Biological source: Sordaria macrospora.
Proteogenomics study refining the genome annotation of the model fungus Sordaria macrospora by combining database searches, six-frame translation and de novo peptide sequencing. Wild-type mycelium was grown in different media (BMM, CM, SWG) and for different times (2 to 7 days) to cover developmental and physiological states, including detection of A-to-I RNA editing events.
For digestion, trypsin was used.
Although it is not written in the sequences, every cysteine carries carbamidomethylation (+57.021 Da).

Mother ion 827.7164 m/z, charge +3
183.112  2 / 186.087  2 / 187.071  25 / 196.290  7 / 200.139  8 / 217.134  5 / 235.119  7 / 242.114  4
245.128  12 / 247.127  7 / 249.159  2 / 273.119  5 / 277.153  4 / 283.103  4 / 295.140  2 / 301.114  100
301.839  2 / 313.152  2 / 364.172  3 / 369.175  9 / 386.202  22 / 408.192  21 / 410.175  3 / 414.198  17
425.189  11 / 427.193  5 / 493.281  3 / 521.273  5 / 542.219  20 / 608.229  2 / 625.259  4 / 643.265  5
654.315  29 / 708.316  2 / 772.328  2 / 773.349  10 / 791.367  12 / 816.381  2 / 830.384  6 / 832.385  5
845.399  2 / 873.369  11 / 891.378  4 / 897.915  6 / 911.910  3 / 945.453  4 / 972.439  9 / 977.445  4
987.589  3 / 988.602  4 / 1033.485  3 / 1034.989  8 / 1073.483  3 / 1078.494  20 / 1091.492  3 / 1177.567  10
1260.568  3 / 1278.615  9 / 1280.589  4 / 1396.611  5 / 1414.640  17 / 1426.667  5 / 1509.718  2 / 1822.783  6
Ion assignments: 186.087: internal AN, 187.071: b2, 217.134: internal PF-CO, 235.119: internal HP, 242.114: internal PGS, 245.128: internal PF, 247.127: y2, 249.159: internal YL-CO, 273.119: a3, 277.153: internal YL, 283.103: b3-H2O, 301.114: b3, 313.152: internal PGSA, 386.202: a4, 408.192: internal PFY, 414.198: b4, 425.189: internal TWH, 427.193: internal PGSAN, 521.273: internal PFYL, 542.219: internal PGSAND, 654.315: y5, 773.349: y6-H2O, 791.367: y6, 977.445: y7, 1078.494: y8, 1177.567: y9, 1278.615: y10
Candidates, best first:
- DANIPGSANDTFTVTWHPFYLD (prob. 90%)
Chemical formula: C114H157N27O36; Calculated mass: 2480.1285 Da; Cleavages seen: 10 of 21; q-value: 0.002; Species: Sordaria macrospora; Measured neutral mass: 2480.127 Da